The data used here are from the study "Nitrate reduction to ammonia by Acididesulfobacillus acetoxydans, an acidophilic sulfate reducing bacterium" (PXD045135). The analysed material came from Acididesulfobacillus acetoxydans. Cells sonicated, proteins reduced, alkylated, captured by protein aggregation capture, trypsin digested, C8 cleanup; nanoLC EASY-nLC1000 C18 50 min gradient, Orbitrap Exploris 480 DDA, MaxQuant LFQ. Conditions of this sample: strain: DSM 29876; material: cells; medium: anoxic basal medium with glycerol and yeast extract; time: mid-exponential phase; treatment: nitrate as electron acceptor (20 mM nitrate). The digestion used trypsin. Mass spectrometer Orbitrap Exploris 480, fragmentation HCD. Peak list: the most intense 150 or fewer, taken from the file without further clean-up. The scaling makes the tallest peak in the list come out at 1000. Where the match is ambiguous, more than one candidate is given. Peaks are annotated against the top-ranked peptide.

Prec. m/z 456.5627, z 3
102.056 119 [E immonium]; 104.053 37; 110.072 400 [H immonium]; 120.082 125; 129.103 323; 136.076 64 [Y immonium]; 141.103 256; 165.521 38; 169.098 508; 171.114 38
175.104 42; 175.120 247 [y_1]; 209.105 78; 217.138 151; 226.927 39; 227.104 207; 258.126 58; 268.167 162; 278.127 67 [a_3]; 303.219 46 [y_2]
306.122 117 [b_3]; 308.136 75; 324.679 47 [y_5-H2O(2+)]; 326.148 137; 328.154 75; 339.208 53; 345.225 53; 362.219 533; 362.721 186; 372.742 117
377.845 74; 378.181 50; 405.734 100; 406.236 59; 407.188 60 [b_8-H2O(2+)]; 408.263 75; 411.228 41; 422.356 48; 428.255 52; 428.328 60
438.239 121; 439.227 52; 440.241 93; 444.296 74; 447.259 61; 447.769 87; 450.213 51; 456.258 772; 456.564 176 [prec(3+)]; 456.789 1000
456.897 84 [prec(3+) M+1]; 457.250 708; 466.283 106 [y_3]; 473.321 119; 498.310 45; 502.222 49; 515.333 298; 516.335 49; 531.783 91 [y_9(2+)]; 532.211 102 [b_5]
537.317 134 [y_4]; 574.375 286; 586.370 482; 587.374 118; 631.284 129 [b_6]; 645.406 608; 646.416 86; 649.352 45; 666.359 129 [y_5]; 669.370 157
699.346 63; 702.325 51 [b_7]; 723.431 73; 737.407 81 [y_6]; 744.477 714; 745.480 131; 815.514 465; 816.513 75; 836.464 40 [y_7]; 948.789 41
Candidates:
1) (-18.01)-EGHPEVAEAYKR 0.55
2) something else 0.45
Neutral mass: 1366.666 Da